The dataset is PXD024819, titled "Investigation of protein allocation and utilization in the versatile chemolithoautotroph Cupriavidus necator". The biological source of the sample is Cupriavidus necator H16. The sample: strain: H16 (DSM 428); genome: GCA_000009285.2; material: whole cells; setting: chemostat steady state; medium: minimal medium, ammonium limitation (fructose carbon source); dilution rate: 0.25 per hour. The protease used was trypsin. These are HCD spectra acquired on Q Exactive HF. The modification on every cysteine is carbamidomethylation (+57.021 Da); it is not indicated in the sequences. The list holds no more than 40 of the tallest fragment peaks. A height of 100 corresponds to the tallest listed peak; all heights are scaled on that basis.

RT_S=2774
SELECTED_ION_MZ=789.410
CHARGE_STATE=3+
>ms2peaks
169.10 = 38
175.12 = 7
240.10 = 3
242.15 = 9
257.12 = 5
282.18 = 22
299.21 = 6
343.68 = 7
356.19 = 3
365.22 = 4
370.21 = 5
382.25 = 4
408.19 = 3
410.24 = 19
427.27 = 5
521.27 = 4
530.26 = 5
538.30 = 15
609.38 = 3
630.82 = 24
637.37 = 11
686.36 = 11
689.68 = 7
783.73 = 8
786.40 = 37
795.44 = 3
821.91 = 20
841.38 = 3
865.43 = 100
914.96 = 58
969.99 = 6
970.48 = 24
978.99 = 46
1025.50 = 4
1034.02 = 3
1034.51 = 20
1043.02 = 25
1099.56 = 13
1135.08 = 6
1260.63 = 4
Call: PALQQVSAPVDFAALGDRPEER
Match confidence: very high, 99%
Molecular formula: C103H164N30O34
Calculated monoisotopic mass: 2365.2026 Da
Share of listed intensity explained: 95%
Bonds covered: 12 of 21
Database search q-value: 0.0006
From protein: Dihydrolipoyllysine-residue succinyltransferase component of 2-oxoglutarate dehydrogenase complex (sucB, P52993)
Location: 168-189
Measured neutral mass: 2365.208 Da
Interpreted peaks:
- b2, 169.10
- y1, 175.12
- LQ internal, 242.15
- QQ internal, 257.12
- b3, 282.18
- y5(2+), 343.68
- QQV internal, 356.19
- LQQ internal, 370.21
- a4, 382.25
- b4, 410.24
- b5-17, 521.27
- y4, 530.26
- b5, 538.30
- a6, 609.38
- y11(2+), 630.82
- b6, 637.37
- y5, 686.36
- prec-17(3+), 783.73
- y14(2+), 786.40
- b8, 795.44
- y15(2+), 821.91
- y7-17, 841.38
- y16(2+), 865.43
- y17(2+), 914.96
- y18-18(2+), 969.99
- y18-17(2+), 970.48
- y18(2+), 978.99
- y9-17, 1025.50
- y19-18(2+), 1034.02
- y19-17(2+), 1034.51
- y19(2+), 1043.02
- y20(2+), 1099.56
- y21(2+), 1135.08
- y11, 1260.63